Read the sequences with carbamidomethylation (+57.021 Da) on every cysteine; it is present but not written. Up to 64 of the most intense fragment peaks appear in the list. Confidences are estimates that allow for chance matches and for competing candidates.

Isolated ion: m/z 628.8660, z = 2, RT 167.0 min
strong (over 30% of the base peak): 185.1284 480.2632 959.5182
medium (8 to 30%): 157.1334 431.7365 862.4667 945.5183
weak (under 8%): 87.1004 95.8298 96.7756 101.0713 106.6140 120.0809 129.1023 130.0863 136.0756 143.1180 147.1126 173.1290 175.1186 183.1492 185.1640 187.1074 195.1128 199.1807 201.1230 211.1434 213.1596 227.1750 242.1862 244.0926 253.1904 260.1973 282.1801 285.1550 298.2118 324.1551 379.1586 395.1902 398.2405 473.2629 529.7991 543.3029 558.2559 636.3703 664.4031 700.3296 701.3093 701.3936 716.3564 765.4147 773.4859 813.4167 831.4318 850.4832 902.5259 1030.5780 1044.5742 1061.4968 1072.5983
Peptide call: ALLPPEAYAALK, 99%
Modifications: none | Elemental formula: C60H97N13O16 | Monoisotopic mass: 1255.7176 Da | Precursor mass error: -0.1 ppm | Explained intensity: 72% | Bond coverage: 7 of 11 | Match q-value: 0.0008 | Precursor neutral mass: 1255.717 Da
Peak identities: y1-H2O 129.1023, y1-NH3 130.0863, imm(Y) 136.0756, y1 147.1126, a2 157.1334, internal-LP-CO 183.1492, b2 185.1284, internal-PP 195.1128, internal-LL-CO 199.1807, internal-LP 211.1434, internal-LL 227.1750, y2-H2O 242.1862, y2 260.1973, b3 298.2118, internal-PPE 324.1551, internal-PPEA 395.1902, y8(2+) 431.7365, y9(2+) 480.2632, internal-PPEAY 558.2559, y6 636.3703, y7 765.4147, y8 862.4667, y9 959.5182, y10 1072.5983

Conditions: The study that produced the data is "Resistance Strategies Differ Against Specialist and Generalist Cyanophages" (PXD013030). Sample conditions: organism: Synechococcus; treatment: cyanophage infection. Enzymatic digestion was performed using trypsin. Data were collected with HCD fragmentation on Q Exactive.